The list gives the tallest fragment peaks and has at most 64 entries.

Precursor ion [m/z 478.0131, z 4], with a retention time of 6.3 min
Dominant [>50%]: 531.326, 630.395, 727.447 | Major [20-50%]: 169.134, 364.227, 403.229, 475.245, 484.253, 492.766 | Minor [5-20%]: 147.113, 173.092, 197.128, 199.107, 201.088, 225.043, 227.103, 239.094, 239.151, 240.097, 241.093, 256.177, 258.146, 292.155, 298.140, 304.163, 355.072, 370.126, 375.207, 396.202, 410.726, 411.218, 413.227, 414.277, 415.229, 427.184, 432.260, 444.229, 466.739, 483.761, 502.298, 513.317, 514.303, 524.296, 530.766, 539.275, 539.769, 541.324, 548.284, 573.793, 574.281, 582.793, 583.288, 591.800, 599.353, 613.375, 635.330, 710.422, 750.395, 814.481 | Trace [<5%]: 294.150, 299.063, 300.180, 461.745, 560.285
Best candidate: QQRKPEAEQSPVVREK
ID confidence: 99%
PTMs: none; Molecular formula: C80H137N27O27; Mass error: +2.9 ppm; Matched intensity: 73%; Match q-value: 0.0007; From protein: Putative TonB-dependent receptor (NITMOv2_0554, A0A0K2G7T3); Position in protein: 89-104; Species: Nitrospira moscoviensis; Precursor neutral mass: 1908.023 Da
Identified fragments:
147.113  y1
169.134  int. PV-CO
173.092  int. EA-CO
197.128  int. PV
199.107  int. PE-CO
201.088  int. EA
227.103  int. PE
240.097  b2-NH3
256.177  int. VR
258.146  y2-H2O
298.140  int. PEA
364.227  y6²⁺
375.207  b6-H2O²⁺
396.202  b3-NH3
410.726  b7-H2O²⁺
411.218  b7-NH3²⁺
413.227  b3
415.229  y3-NH3
427.184  int. PEAE
432.260  y3
475.245  b8-H2O²⁺
484.253  b8²⁺
513.317  y4-H2O
514.303  y4-NH3
524.296  b4-NH3
531.326  y4
539.275  b9-H2O²⁺
539.769  b9-NH3²⁺
541.324  b4
548.284  b9²⁺
582.793  b10-H2O²⁺
583.288  b10-NH3²⁺
591.800  b10²⁺
613.375  y5-NH3
630.395  y5
710.422  y6-NH3
727.447  y6
750.395  b6-NH3
814.481  y7

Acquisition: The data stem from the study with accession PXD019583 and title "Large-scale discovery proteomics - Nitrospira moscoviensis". The analysed material came from Nitrospira moscoviensis. Conditions of this sample: strain: M-1; genome: NZ_CP011801.1; material: cells; medium: NOB mineral salts medium with nitrite; setting: membrane bioreactor, steady state; extract: membrane protein fraction (DDM solubilised). enzyme=trypsin. Analysis was carried out on Q Exactive.